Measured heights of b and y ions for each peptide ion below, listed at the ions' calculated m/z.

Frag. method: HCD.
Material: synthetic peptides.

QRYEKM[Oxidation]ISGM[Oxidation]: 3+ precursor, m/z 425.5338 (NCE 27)
  (166.053;100) <y1+>
  (223.075;39) <y2+>
  (285.167;10) <b2+>
  (310.107;23) <y3+>
  (426.705;16) <b6++>
  (448.230;6) <b3+>
  (483.247;10) <b7++>
  (526.763;6) <b8++>
  (555.274;48) <b9++>
  (573.768;6) <y9++>
  (577.273;29) <b4+>
  (705.368;39) <b5+>

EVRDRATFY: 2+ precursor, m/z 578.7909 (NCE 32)
  (182.081;34) <y1+>
  (328.677;9) <b5++>
  (329.150;19) <y2+>
  (385.219;6) <b3+>
  (414.720;6) <b7++>
  (464.735;3) <y7++>
  (488.254;31) <b8++>
  (500.246;12) <b4+>
  (514.270;100) <y8++>
  (657.336;19) <y5+>
  (772.362;12) <y6+>

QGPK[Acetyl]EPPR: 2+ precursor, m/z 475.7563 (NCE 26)
  (175.119;5) <y1+>
  (186.087;3) <b2+>
  (272.172;5) <y2+>
  (283.140;20) <b3+>
  (369.224;100) <y3+>
  (383.216;56) <y6++>
  (411.727;8) <y7++>
  (498.267;27) <y4+>
  (582.288;3) <b5+>
  (668.373;5) <y5+>
  (765.425;10) <y6+>
  (822.447;3) <y7+>

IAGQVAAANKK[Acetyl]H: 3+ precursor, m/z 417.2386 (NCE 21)
  (156.077;3) <y1+>
  (185.128;18) <b2+>
  (242.150;1) <b3+>
  (355.701;2) <y6++>
  (370.208;1) <b4+>
  (391.219;6) <y7++>
  (440.754;11) <y8++>
  (504.783;3) <y9++>
  (533.294;100) <y10++>
  (568.320;3) <y4+>
  (568.812;100) <y11++>
  (639.357;6) <y5+>
  (710.394;8) <y6+>
  (781.432;10) <y7+>
  (880.500;4) <y8+>

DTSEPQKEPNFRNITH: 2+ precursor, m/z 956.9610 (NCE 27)
  (156.077;25) <y1+>
  (217.082;5) <b2+>
  (257.124;12) <y2+>
  (433.157;6) <b4+>
  (628.331;4) <y10++>
  (640.353;4) <y5+>
  (740.886;100) <y12++>
  (805.408;6) <y13++>
  (828.902;16) <b14++>
  (848.924;9) <y14++>
  (879.426;29) <b15++>
  (899.448;42) <y15++>
  (915.405;28) <b8+>
  (998.517;56) <y8+>
  (1127.559;16) <y9+>
  (1480.766;4) <y12+>